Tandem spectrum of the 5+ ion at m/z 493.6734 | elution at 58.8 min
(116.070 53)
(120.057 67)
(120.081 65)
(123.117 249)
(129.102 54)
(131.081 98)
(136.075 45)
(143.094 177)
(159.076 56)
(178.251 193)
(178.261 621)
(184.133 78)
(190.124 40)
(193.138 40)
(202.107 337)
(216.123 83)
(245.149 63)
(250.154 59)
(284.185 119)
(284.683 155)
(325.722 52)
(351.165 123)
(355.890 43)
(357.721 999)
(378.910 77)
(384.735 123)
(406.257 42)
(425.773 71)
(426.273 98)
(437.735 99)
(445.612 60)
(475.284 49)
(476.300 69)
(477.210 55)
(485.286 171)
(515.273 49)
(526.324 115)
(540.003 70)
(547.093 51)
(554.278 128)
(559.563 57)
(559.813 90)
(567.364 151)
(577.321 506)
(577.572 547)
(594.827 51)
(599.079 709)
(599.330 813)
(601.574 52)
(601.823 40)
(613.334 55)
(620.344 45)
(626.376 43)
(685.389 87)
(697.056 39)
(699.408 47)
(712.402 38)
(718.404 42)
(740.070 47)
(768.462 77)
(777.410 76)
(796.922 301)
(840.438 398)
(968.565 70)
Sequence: ASAEELRQRLAPLAEDVRGNLR
Est. probability: 60%
Annotated peaks:
357.721 → y6++
515.273 → y9++
620.344 → y11++
712.402 → y13++
159.076 → b2+
613.334 → b11++
718.404 → b13++
131.081 → a2+

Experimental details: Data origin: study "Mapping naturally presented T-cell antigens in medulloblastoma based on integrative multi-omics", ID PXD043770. Sample organism: Homo sapiens. The peptides were analyzed without enzymatic digestion. Instrument: Orbitrap Fusion Lumos, HCD.